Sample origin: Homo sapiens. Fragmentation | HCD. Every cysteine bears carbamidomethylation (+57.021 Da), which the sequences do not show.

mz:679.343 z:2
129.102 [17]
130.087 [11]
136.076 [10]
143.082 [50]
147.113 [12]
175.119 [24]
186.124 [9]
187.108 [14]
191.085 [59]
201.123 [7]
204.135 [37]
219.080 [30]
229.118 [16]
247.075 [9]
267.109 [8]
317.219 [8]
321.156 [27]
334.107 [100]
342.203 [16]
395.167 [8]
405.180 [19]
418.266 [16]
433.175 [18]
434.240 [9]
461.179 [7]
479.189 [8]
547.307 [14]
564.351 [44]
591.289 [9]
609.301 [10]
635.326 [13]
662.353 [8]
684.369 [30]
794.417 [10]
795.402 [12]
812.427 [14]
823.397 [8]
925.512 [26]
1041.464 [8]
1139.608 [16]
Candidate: SMDVIQHETIGK
How sure: 99%
Next best: n/a
PTMs: none
Monoisotopic mass: 1356.6708 Da
Bond coverage: 10 of 11
Measured neutral mass: 1356.671 Da
Residues the ladder does not order: S1-M2
Annotated peaks: y1 (147.11), y2 (204.14), y3 (317.22), y4 (418.27), y5 (547.31), y6 (684.37), y7 (812.43), y8 (925.51), y10 (1139.61), b2 (219.08), b3 (334.11), b4 (433.18), b9 (1041.46), y1-H2O (129.10), y1-NH3 (130.09), y2-H2O (186.12), y2-NH3 (187.11), y7-H2O (794.42), y7-NH3 (795.40), a2 (191.09), a4 (405.18), internal MD (247.08), internal HE (267.11), internal QHE (395.17)